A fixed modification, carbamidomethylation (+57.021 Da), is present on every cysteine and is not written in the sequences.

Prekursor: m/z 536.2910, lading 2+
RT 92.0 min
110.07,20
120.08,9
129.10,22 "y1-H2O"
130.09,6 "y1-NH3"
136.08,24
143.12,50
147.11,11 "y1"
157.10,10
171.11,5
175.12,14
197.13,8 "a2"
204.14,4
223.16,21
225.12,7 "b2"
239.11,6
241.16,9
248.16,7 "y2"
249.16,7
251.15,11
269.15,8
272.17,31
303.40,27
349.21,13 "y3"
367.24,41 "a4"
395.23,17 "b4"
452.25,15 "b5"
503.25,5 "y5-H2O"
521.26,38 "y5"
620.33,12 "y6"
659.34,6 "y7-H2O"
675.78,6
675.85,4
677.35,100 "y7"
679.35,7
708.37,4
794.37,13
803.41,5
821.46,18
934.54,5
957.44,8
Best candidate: (-17.03)-QLGIGVGDTTK - 99%
Elemental formula: C46H78N12O17 | Intensity explained: 49% | Protein: GH08937p (ND-24, Q7JYN2) | Protein's organism: Drosophila melanogaster | Stretches of unproven order: Q1-L2, G3-I4, G7-D8

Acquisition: This one is from Drosophila melanogaster. Protease used: trypsin. Peptides were fragmented with HCD.